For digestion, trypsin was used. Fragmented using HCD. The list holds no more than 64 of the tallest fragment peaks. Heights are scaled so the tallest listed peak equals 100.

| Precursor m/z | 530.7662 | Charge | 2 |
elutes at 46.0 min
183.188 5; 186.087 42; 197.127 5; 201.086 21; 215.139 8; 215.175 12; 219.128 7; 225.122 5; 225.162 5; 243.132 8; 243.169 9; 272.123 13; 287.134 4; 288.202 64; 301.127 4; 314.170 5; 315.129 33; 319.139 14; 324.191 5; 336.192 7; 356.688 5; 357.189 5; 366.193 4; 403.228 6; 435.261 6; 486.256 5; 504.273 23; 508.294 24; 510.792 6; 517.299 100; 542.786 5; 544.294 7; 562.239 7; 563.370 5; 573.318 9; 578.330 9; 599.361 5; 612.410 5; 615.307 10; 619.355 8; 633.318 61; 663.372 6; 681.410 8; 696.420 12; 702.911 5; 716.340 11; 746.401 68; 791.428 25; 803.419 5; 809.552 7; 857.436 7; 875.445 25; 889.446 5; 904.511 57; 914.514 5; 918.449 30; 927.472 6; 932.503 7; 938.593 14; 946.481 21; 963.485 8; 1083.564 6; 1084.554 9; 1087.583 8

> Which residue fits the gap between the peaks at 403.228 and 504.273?
The residue matching the gap of 101.045 is threonine (T), residue mass 101.048.

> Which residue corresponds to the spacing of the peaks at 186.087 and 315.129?
That is a gap of 129.042, so it matches glutamate (E) (residue mass 129.043).

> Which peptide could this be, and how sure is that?
1. (carb)-AAELETDIR: 0.99

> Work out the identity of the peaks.
186.087 is b2; 287.134 is a3; 288.202 is y2; 314.170 is int AEL; 315.129 is b3; 403.228 is y3; 504.273 is y4; 615.307 is y5-H2O; 633.318 is y5; 746.401 is y6; 857.436 is y7-H2O; 875.445 is y7; 946.481 is y8

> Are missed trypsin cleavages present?
Missed sites: 0.